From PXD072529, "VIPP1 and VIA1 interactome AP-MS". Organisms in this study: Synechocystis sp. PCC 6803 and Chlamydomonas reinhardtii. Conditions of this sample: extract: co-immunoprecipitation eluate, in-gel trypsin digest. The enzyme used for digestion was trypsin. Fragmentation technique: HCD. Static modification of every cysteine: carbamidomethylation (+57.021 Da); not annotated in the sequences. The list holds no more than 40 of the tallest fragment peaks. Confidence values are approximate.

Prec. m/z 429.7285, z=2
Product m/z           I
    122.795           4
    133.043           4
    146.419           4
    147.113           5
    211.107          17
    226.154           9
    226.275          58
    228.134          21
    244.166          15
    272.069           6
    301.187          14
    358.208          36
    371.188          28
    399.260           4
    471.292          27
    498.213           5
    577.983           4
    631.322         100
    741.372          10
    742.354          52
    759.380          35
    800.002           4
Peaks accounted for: y1 (147.113), y2 (244.166), y3 (301.187), y4 (358.208), y5 (471.292), y6 (631.322), y7 (759.380), b2 (228.134), y2-H2O (226.154), y7-NH3 (742.354), b2-NH3 (211.107), Imm-C(cam) (133.043)
Candidate sequences:
1) VQCLGGPK (very high, 99%)
Molecular formula: C36H63N11O11S | Calculated mass: 857.4429 Da | Precursor error: -0.6 ppm | Explained intensity: 73% | Backbone bonds with an ion: 7 of 7 | From protein: H(+)-transporting two-sector ATPase (CHLRE_10g461050v5, A8I164) | Protein's organism: Chlamydomonas reinhardtii | Neutral mass: 857.442 Da | Residues whose order the peaks leave open: none